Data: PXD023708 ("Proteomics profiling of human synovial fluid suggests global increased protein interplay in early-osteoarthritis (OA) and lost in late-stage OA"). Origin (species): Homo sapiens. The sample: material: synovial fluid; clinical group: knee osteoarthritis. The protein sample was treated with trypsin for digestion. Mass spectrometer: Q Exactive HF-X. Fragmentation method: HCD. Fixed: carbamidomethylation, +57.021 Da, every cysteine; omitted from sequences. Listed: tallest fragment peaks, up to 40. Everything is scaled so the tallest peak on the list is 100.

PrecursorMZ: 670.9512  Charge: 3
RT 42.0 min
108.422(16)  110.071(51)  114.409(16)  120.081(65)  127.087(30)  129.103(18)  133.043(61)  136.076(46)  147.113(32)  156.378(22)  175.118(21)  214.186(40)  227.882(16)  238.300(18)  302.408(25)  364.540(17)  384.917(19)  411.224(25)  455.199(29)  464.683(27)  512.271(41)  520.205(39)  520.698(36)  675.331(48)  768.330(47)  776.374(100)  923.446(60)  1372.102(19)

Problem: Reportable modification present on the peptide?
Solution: No, there is none to report.

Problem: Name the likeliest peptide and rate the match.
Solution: GPYHPSECCFTYTTYK, high

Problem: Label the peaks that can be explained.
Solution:
ion	m/z
immonium H	110.071
immonium F	120.081
a2	127.087
y1-H2O	129.103
immonium C(cam)	133.043
immonium Y	136.076
y1	147.113
y3	411.224
b4	455.199
b8(2+)	464.683
y4	512.271
y5	675.331
b7	768.330
y6	776.374
y7	923.446

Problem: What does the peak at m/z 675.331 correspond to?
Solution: The ion y5 accounts for m/z 675.331: the last 5 residues (YTTYK), charge 1+.

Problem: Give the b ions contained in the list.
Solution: b4, b7 and b8.

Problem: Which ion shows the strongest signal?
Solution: What appears at m/z 776.374 is y6, namely the last 6 residues (TYTTYK), charge 1+.